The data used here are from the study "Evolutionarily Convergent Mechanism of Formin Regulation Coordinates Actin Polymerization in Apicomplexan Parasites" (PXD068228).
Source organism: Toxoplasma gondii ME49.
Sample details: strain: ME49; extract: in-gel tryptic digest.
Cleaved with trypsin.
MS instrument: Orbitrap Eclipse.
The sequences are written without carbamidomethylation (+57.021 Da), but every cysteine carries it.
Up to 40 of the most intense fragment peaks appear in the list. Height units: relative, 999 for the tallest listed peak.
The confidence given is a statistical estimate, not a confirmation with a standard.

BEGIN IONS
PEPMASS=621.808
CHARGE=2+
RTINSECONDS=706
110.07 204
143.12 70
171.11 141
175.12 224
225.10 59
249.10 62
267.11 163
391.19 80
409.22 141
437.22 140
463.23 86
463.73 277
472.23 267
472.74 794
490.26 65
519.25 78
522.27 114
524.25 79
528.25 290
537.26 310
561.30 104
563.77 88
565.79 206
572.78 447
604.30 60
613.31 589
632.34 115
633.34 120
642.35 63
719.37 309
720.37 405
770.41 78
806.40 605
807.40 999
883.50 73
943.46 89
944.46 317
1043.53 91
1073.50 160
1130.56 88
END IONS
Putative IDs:
- VAEHSSAAVTDR | 99%
Molecular formula: C50H83N17O20; Calculated mass: 1241.6000 Da; Explained intensity: 35%; Bonds covered: 9 of 11; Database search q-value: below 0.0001; Protein: GAP45 (TGME49_223940, S8GEQ1); Protein's organism: Toxoplasma gondii; Neutral mass: 1241.601 Da; Order not shown by the fragments: V1-A2, T10-D11
Ions assigned: 110.07 imm. H | 143.12 a2 | 171.11 b2 | 175.12 y1 | 225.10 int HS | 249.10 int EH-H2O | 267.11 int EH | 391.19 y3 | 409.22 a4 | 437.22 b4 | 463.23 y9-H2O 2+ | 472.23 y9 2+ | 490.26 y4 | 524.25 b5 | 561.30 y5 | 632.34 y6 | 719.37 y7 | 806.40 y8 | 943.46 y9
Likely also present: ISCIQTHEKK, 2+, precursor 622.33. Ions: 642.35 y5 | 883.50 y7 | 1043.53 y8 | 1130.56 y9